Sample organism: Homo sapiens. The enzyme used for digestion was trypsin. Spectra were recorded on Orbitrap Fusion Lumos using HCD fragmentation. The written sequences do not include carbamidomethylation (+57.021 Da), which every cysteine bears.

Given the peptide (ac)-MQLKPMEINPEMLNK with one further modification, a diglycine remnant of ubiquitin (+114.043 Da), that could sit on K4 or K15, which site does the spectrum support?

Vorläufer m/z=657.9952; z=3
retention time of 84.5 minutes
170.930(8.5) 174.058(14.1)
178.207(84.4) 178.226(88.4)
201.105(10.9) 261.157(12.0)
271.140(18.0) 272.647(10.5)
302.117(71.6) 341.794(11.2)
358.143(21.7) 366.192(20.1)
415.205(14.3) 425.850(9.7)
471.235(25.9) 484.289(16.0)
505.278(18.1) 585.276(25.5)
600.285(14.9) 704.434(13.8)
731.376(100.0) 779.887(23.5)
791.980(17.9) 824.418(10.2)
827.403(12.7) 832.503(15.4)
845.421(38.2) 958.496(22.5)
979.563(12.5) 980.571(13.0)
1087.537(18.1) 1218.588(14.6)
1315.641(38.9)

The ion evidence from y6+ at 731.376, y8+ at 958.496 and y11+ at 1315.641 matches a modified K4 and not a modification on K15. The peptide is (ac)-MQLK(gg)PMEINPEMLNK, with the modification on K4.

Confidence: secure, 99%
Fragment annotation: y6+ (731.376); b2+ (302.117); y11+ (1315.641); y7+ (845.421); y8-NH3++ (471.235); y8+ (958.496); int. PME (358.143); y6++ (366.192); y4+ (505.278); y9+ (1087.537); int. QLK(gg) (484.289); int. K(gg)PME (600.285); y10+ (1218.588); b3+ (415.205); b1+ (174.058); y7-H2O+ (827.403); y2+ (261.157)